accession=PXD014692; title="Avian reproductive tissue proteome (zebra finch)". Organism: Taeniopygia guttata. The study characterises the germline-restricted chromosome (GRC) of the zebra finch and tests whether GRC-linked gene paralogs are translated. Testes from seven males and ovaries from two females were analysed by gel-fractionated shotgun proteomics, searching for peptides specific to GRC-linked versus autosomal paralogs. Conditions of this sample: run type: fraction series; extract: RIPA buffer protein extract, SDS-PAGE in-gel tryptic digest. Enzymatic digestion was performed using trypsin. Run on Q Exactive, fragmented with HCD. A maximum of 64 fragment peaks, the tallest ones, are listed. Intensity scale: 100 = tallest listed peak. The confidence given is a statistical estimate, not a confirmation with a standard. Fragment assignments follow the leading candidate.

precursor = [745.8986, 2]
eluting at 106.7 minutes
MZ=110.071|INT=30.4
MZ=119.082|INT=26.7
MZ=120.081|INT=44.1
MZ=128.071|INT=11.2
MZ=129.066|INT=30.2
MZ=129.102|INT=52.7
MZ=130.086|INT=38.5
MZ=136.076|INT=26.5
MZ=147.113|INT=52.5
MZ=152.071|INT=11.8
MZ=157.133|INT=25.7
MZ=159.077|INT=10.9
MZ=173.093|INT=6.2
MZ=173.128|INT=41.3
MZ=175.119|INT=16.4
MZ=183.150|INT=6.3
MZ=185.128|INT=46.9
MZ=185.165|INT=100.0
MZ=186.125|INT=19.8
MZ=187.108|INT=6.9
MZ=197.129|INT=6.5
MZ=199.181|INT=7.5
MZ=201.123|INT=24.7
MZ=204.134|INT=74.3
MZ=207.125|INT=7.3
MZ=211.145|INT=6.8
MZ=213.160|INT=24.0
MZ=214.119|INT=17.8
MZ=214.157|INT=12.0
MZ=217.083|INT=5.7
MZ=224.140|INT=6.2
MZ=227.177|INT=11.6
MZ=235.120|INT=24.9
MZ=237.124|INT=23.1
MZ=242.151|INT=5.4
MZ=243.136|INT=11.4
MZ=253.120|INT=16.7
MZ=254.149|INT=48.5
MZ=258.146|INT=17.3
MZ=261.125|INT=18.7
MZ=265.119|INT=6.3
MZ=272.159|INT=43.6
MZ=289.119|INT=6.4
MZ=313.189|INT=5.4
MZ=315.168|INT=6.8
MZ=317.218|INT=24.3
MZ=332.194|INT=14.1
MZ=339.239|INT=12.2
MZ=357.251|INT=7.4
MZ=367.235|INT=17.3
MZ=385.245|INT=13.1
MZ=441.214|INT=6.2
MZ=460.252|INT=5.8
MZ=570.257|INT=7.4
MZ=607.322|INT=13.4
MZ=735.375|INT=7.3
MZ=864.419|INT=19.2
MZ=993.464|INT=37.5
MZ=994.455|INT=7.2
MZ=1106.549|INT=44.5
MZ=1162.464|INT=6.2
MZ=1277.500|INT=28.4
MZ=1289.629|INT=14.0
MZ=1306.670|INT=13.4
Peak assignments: 147.113 y(1), 204.134 y(2), 332.194 y(3), 460.252 y(4), 607.322 y(5), 735.375 y(6), 864.419 y(7), 993.464 y(8), 1106.549 y(9), 1306.670 y(11), 185.128 b(2), 272.159 b(3), 385.245 b(4), 129.102 y(1)-H2O, 130.086 y(1)-NH3, 186.125 y(2)-H2O, 187.108 y(2)-NH3, 315.168 y(3)-NH3, 1289.629 y(11)-NH3, 254.149 b(3)-H2O, 367.235 b(4)-H2O, 157.133 a(2), 357.251 a(4), 159.077 internal-AS, 173.128 internal-SI-CO, 199.181 internal-IL-CO, 201.123 internal-SI, 227.177 internal-IL, 243.136 internal-LE, 120.081 F immonium
Best hit: IASILEEQFQQGK, 0.99
Modifications: none
Elemental formula: C66H107N17O22
Error: +3.3 ppm
Bonds covered: 11 of 12
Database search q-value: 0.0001